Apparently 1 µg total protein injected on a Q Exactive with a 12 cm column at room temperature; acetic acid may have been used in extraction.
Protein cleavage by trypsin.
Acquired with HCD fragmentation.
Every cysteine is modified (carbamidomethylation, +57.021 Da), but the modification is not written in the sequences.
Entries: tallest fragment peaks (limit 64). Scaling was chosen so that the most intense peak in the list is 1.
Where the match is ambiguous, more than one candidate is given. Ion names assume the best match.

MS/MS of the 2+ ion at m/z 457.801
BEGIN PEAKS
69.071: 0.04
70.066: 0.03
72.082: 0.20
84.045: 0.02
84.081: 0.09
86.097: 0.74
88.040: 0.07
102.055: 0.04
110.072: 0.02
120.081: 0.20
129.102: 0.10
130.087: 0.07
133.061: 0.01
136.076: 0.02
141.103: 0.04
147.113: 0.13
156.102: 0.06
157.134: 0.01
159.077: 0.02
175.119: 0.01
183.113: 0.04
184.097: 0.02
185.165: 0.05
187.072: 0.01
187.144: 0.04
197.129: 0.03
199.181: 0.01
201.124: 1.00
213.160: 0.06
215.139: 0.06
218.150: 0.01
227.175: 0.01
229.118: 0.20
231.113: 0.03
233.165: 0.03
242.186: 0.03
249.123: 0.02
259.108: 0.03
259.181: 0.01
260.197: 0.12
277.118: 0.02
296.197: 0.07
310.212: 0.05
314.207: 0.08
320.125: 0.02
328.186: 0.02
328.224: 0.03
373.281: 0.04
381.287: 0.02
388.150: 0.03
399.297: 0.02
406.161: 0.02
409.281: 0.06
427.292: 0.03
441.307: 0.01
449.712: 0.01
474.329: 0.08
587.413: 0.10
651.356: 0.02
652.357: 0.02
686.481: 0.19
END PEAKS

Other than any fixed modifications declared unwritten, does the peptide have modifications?
None to report.

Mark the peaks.
y1 (147.11) | y2 (260.20) | y3 (373.28) | y4 (474.33) | y5 (587.41) | y6 (686.48) | b2 (229.12) | b3 (328.19) | y1-H2O (129.10) | y1-NH3 (130.09) | y2-H2O (242.19) | a1 (88.04) | a2 (201.12) | int IV-CO (185.17) | int LT-CO (187.14) | int LT-H2O (197.13) | int IL-CO (199.18) | int IV (213.16) | int LT (215.14) | int IL (227.18) | int VLT-H2O (296.20) | int LTI-H2O (310.21) | int VLT (314.21) | int LTI (328.22) | int IVLT (427.29) | int LTIL (441.31) | immonium V (72.08) | immonium K-NH3 (84.08) | immonium L/I (86.10)

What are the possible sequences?
DIVLTILK
Probability correct: 99%

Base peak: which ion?
m/z 201.124: a2, the first 2 residues (DI), charge 1+, minus CO.